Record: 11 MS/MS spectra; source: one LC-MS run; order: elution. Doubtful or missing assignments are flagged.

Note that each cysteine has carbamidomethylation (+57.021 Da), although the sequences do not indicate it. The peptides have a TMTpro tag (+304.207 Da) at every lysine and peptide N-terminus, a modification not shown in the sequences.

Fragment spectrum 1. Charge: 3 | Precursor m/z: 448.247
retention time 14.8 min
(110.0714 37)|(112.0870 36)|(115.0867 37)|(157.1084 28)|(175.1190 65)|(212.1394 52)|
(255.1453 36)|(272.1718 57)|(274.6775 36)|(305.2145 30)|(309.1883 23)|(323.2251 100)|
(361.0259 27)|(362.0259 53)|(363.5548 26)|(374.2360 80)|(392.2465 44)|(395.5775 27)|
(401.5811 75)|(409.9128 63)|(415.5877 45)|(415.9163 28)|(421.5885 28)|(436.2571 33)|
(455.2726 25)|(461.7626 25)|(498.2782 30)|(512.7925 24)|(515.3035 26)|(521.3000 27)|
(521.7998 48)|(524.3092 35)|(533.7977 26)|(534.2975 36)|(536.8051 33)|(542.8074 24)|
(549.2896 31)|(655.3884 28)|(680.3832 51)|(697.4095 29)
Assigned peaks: 175.1190 -> y1, 272.1718 -> y2, 515.3035 -> y4, 392.2465 -> b1, 274.6775 -> b2^2, 157.1084 -> y1-H2O, 255.1453 -> y2-NH3, 498.2782 -> y4-NH3, 697.4095 -> y6-H3PO4, 309.1883 -> b3-H3PO4^2, 415.5877 -> parent-H3PO4^3, 112.0870 -> R-NH3 immonium, 305.2145 -> cleaved tag
Hits:
  SRS(+79.97)ISRPR (95%)
Formula: C46[13C]7H97N18[15N]2O18P
Monoisotopic mass: 1341.7203 Da
Residues the ladder does not order: S3-I4, S5-R6

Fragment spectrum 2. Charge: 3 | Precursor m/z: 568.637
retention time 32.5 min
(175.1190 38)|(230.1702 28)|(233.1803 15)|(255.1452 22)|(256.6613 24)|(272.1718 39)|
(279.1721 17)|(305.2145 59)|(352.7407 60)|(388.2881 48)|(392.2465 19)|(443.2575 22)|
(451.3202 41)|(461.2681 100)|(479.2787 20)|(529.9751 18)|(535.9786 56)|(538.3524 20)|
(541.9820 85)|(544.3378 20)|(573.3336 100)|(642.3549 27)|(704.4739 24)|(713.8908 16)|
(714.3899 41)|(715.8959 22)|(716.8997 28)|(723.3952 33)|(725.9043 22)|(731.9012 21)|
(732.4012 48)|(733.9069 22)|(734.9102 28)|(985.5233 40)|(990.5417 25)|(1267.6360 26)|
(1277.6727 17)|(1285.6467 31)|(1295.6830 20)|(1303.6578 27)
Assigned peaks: 175.1190 -> y1, 272.1718 -> y2, 704.4739 -> y3, 352.7407 -> y3^2, 573.3336 -> y7^2, 392.2465 -> b1, 255.1452 -> y2-NH3, 461.2681 -> b2-H3PO4, 535.9786 -> parent-H3PO4^3, 305.2145 -> cleaved tag
Hits:
  SS(+79.97)PQTDKPR (90%)
  SSPQT(+79.97)DKPR (10%)
Formula: C57[13C]14H121N16[15N]4O25P
Monoisotopic mass: 1702.8900 Da
Residues the ladder does not order: P3-D6

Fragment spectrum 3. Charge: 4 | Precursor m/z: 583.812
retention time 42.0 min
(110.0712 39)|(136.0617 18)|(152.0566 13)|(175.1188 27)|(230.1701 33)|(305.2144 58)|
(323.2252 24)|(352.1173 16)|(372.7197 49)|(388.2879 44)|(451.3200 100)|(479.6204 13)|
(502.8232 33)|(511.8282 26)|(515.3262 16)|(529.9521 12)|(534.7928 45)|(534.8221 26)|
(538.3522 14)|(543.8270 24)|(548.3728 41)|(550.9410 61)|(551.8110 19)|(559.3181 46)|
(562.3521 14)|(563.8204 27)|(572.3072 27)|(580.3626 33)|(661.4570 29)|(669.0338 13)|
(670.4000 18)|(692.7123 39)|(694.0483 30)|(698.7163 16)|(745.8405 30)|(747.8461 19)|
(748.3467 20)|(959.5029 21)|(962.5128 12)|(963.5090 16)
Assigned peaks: 451.3200 -> y1, 372.7197 -> b4^2, 572.3072 -> b8^2, 515.3262 -> b2-NH3, 559.3181 -> parent-H3PO4^4, 305.2144 -> cleaved tag
Hits:
  RAPDQAAEIGS(+79.97)RGSTK (25%)
  RAPDQAAEIGSRGST(+79.97)K (20%)
  RAPDQAAEIGSRGS(+79.97)TK (10%)
  other (45%)

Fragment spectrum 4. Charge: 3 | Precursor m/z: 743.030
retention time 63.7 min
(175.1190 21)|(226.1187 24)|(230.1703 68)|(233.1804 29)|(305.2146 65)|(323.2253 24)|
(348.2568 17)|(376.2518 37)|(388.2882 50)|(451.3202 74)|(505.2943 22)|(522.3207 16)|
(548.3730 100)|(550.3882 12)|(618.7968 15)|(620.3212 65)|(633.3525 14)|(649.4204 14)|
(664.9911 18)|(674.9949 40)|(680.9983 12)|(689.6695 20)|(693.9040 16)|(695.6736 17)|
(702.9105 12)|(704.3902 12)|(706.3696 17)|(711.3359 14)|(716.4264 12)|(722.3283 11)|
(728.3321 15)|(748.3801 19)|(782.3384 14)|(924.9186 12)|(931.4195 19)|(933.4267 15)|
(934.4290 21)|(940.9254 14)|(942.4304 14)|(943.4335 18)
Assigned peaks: 451.3202 -> y1, 550.3882 -> y2, 706.3696 -> b4, 305.2146 -> cleaved tag
Hits:
  TGNES(+79.97)GSNLSDSGSVK (25%)
  TGNESGSNLS(+79.97)DSGSVK (10%)
  TGNESGS(+79.97)NLSDSGSVK (10%)
  TGNESGSNLSDS(+79.97)GSVK (10%)
  other (45%)

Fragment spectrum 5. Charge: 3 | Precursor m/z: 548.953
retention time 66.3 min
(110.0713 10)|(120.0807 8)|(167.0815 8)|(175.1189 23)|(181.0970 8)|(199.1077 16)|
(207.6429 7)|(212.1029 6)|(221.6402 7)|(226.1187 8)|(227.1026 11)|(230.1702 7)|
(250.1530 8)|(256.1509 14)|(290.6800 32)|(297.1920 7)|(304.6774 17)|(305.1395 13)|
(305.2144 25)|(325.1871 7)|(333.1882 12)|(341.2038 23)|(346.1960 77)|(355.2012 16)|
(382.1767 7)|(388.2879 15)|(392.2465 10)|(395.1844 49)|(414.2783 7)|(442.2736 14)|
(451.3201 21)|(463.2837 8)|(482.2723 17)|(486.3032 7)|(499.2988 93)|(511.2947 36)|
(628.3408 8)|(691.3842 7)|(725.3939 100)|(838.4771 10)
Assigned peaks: 175.1189 -> y1, 499.2988 -> y5, 250.1530 -> y5^2, 628.3408 -> y6, 725.3939 -> y7, 838.4771 -> y8, 346.1960 -> y10^3, 442.2736 -> b1, 221.6402 -> b1^2, 305.1395 -> b2^2, 482.2723 -> y5-NH3, 511.2947 -> b2-H3PO4, 256.1509 -> b2-H3PO4^2, 304.6774 -> b3-H3PO4^2, 355.2012 -> b4-H3PO4^2, 395.1844 -> b4-H2O^2, 414.2783 -> a1, 181.0970 -> int. PT-H2O, 199.1077 -> int. PT, 212.1029 -> int. PGG, 227.1026 -> int. PE, 325.1871 -> int. PGGL, 110.0713 -> H immonium, 305.2144 -> cleaved tag
Hits:
  HS(+79.97)PTLPEPGGLR (99%)
Formula: C63[13C]7H115N18[15N]2O23P
Monoisotopic mass: 1643.8357 Da
Residues the ladder does not order: P3-T4, P8-L11

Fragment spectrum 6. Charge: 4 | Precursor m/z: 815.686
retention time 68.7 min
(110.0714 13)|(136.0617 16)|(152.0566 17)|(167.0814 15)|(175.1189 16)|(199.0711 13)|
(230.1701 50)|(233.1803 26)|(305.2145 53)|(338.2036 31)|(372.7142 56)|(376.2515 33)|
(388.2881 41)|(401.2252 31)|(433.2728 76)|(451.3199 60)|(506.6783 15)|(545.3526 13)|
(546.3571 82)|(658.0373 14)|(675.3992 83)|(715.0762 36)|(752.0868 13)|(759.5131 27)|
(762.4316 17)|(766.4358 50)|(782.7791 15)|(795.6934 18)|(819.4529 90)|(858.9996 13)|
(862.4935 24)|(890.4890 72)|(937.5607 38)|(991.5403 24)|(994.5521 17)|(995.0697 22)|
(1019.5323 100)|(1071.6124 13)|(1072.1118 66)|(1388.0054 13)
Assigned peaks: 451.3199 -> y1, 759.5131 -> y5^2, 506.6783 -> y5^3, 658.0373 -> y9^3, 376.2515 -> b1, 433.2728 -> b2, 546.3571 -> b3, 675.3992 -> b4, 762.4316 -> b5, 819.4529 -> b6, 890.4890 -> b7, 1019.5323 -> b8, 937.5607 -> y9-H3PO4^2, 995.0697 -> y10-H3PO4^2, 1072.1118 -> y12-H3PO4^2, 862.4935 -> a7, 991.5403 -> a8, 305.2145 -> cleaved tag
Hits:
  AGLESGAEPGDGDS(+79.97)DTTKKK (95%)
Formula: C111[13C]28H232N27[15N]8O50P
Monoisotopic mass: 3258.7127 Da
Residues the ladder does not order: P9-D11, G12-D15, T16-K19

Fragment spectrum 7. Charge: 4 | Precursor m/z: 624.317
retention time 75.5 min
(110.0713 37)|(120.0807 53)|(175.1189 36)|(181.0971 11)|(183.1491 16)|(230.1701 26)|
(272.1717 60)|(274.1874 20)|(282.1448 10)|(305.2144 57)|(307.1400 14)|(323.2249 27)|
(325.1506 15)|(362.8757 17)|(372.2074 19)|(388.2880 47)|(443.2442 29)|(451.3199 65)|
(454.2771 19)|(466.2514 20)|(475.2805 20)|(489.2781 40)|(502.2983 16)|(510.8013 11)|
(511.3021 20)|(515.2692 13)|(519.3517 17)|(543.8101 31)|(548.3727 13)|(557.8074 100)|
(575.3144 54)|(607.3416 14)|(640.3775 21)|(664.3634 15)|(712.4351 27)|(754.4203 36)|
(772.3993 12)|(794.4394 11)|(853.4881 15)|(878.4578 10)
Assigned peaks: 175.1189 -> y1, 272.1717 -> y2, 489.2781 -> b6^2, 557.8074 -> b7^2, 372.2074 -> b7^3, 607.3416 -> b8^2, 664.3634 -> b9^2, 443.2442 -> b9^3, 772.3993 -> b11^2, 515.2692 -> b11^3, 454.2771 -> y4-H3PO4, 640.3775 -> y6-H3PO4, 754.4203 -> y7-H3PO4, 853.4881 -> y8-H3PO4, 110.0713 -> H immonium, 120.0807 -> F immonium, 305.2144 -> cleaved tag
Hits:
  RPGQSFHVNSEVNSVLS(+79.97)PR (98%)
Formula: C98[13C]7H170N31[15N]2O35P
Monoisotopic mass: 2493.2450 Da
Residues the ladder does not order: R1-F6, S10-E11, V12-S17

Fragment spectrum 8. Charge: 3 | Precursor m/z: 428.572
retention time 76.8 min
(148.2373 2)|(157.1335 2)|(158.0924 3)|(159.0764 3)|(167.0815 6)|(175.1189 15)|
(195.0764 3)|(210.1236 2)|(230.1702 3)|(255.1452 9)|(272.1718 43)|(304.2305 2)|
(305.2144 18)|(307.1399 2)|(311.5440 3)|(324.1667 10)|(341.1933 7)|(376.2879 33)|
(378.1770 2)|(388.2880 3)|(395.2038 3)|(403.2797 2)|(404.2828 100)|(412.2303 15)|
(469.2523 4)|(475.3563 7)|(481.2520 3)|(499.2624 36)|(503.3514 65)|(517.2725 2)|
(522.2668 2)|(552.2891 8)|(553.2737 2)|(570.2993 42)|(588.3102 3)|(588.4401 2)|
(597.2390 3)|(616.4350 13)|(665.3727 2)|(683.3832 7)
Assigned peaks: 175.1189 -> y1, 272.1718 -> y2, 597.2390 -> y5, 404.2828 -> b1, 503.3514 -> b2, 616.4350 -> b3, 158.0924 -> y1-NH3, 255.1452 -> y2-NH3, 341.1933 -> y3-H3PO4, 412.2303 -> y4-H3PO4, 499.2624 -> y5-H3PO4, 570.2993 -> y6-H3PO4, 683.3832 -> y7-H3PO4, 376.2879 -> a1, 475.3563 -> a2, 588.4401 -> a3, 159.0764 -> int. AS, 305.2144 -> cleaved tag
Hits:
  VVLASAS(+79.97)PR (98%)
Formula: C47[13C]7H96N13[15N]2O18P
Monoisotopic mass: 1282.6971 Da
Residues the ladder does not order: S5-S7

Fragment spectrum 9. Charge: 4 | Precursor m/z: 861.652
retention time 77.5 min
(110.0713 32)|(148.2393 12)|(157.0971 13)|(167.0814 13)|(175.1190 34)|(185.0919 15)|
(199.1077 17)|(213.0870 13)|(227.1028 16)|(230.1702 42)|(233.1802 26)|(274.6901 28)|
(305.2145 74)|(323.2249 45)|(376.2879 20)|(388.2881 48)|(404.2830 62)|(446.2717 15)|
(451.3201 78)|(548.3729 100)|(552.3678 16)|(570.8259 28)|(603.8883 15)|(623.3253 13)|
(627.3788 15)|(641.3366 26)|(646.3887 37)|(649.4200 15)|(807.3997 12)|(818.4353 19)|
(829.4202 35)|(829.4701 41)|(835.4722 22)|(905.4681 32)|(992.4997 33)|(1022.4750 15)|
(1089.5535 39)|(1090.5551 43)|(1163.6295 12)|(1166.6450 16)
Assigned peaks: 451.3201 -> y1, 548.3729 -> y2, 274.6901 -> y2^2, 649.4200 -> y3, 404.2830 -> b1, 807.3997 -> b12-H3PO4^2, 376.2879 -> a1, 305.2145 -> cleaved tag
Hits:
  VPEEAAQDRPM(+15.99)S(+79.97)PGDCPPETTETPK (55%)
  other (45%)

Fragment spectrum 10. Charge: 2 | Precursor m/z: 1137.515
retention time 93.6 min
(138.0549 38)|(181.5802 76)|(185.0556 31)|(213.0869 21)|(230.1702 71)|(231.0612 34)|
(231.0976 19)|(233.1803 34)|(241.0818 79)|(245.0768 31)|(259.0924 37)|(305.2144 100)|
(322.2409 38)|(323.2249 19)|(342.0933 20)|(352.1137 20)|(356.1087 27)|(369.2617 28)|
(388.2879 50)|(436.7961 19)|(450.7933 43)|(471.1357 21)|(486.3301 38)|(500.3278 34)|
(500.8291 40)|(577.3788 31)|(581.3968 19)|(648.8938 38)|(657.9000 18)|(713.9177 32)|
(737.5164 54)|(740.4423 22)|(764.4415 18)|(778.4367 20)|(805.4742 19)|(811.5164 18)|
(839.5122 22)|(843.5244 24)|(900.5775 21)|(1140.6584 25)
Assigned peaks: 737.5164 -> b1, 900.5775 -> b2, 231.0612 -> y2-H2O, 648.8938 -> b6-H3PO4^2, 305.2144 -> cleaved tag
Hits:
  KYVIS(+79.97)DEEEEDDD (90%)
Formula: C81[13C]14H147N16[15N]4O41P
Monoisotopic mass: 2273.0121 Da
Residues the ladder does not order: V3-D13

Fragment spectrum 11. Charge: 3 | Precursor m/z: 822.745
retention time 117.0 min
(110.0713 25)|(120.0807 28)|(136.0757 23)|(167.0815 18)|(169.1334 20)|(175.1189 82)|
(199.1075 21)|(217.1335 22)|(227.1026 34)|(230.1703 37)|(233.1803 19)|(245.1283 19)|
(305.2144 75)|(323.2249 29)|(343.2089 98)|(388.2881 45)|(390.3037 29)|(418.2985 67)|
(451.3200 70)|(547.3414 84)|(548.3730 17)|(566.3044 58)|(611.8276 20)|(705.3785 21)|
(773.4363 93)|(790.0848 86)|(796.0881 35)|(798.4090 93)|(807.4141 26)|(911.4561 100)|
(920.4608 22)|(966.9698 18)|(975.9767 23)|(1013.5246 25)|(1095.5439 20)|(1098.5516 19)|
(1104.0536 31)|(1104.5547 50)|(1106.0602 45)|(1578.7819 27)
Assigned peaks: 175.1189 -> y1, 343.2089 -> y3, 418.2985 -> b1, 547.3414 -> b2, 773.4363 -> b4, 566.3044 -> y6-H3PO4, 611.8276 -> y11-H3PO4^2, 798.4090 -> y14-H3PO4^2, 911.4561 -> y16-H3PO4^2, 975.9767 -> y17-H3PO4^2, 1013.5246 -> b15-H3PO4^2, 390.3037 -> a1, 790.0848 -> parent-H3PO4^3, 199.1075 -> int. EP-CO, 217.1335 -> int. PF-CO, 227.1026 -> int. EP, 245.1283 -> int. PF, 120.0807 -> F immonium, 305.2144 -> cleaved tag
Hits:
  IEPEPFENCLLRPGS(+79.97)PAR (90%)
Formula: C99[13C]7H170N27[15N]2O34PS
Monoisotopic mass: 2465.2099 Da
Residues the ladder does not order: P3-E4, P5-S15, P16-A17

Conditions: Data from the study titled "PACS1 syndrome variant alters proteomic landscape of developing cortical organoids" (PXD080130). The sample comes from Homo sapiens. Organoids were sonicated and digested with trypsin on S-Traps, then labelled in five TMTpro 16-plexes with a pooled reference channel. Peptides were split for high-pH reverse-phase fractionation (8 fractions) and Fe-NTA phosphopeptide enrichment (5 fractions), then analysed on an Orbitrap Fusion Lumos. Proteins were cut into peptides with trypsin. MS2 spectra: HCD, acquired on Orbitrap Fusion Lumos.